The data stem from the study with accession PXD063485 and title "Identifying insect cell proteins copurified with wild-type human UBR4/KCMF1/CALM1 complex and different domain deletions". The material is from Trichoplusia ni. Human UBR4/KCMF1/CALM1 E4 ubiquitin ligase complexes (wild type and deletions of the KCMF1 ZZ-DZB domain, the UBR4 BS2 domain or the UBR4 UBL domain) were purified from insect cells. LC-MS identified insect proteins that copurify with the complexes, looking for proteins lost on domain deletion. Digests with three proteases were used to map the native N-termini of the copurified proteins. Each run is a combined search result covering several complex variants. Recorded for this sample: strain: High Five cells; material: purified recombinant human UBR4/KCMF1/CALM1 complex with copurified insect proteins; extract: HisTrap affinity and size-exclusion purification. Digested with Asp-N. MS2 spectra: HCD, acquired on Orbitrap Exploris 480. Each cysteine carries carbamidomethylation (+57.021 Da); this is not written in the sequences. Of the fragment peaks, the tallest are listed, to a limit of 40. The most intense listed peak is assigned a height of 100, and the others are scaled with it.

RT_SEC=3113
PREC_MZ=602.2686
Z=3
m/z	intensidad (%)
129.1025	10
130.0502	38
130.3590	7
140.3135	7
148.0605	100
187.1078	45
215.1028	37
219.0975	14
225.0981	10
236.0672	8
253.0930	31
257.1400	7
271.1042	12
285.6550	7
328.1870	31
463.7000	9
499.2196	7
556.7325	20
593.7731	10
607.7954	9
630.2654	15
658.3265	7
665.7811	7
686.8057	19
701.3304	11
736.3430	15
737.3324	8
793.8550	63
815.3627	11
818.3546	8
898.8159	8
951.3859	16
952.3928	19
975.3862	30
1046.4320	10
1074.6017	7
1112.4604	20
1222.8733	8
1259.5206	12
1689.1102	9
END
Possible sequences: {"DVLFHCSQARADADAE": "very strong"}
Modifications: only the fixed ones
Molecular formula: C74H113N23O28S
Theoretical neutral mass: 1803.7846 Da
Precursor mass error: -0.4 ppm
Matched intensity: 50%
Backbone bonds with an ion: 7 of 15
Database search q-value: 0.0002
Species: Trichoplusia ni
Measured neutral mass: 1803.784 Da
Labelled peaks: y(1)+ = 148.06 | b(14)++ = 793.86 | a(2)+ = 187.11 | y(1)-H2O+ = 130.05 | b(2)+ = 215.10 | b(3)+ = 328.19 | b(13)++ = 736.34 | y(2)+ = 219.10 | b(10)++ = 607.80 | y(12)++ = 665.78